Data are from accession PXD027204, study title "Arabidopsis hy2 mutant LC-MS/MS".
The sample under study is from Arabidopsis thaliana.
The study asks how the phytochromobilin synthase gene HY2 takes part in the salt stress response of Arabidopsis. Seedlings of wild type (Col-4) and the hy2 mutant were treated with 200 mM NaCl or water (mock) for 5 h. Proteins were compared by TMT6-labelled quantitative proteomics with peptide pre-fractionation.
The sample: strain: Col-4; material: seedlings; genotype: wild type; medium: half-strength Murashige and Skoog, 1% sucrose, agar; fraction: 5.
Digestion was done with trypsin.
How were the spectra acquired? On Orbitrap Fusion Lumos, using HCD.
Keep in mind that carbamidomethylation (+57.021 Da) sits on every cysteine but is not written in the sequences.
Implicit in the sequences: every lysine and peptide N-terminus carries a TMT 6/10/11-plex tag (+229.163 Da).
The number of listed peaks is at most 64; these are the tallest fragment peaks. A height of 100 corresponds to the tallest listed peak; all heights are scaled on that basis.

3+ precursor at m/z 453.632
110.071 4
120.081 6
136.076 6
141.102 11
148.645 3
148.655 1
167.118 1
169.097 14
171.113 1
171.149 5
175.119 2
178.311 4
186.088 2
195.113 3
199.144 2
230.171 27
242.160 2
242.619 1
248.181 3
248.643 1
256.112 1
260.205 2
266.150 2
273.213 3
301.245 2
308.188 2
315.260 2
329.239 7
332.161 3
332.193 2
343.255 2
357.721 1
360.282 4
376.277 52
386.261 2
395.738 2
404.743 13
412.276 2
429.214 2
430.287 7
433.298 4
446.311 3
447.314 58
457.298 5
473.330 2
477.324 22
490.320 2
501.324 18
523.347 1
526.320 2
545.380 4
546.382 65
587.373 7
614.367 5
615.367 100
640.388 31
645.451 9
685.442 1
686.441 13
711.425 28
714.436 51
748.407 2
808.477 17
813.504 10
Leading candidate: VTANVVVAK
Confidence: secure
Modified residues: only the fixed ones; Molecular formula: C56[13C]8H113N13[15N]2O16; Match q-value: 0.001; Neutral mass: 1357.874 Da
Annotation: y1 = 376.277, y2 = 447.314, y3 = 546.382, y4 = 645.451, b1 = 329.239, b2 = 430.287, b3 = 501.324, b4 = 615.367, b5 = 714.436, b6 = 813.504, b2-H2O = 412.276, a1 = 301.245, a3 = 473.330, a4 = 587.373, a5 = 686.441, int VA = 171.113, int VV-CO = 171.149, int AN = 186.088, int VV = 199.144, tag ion = 230.171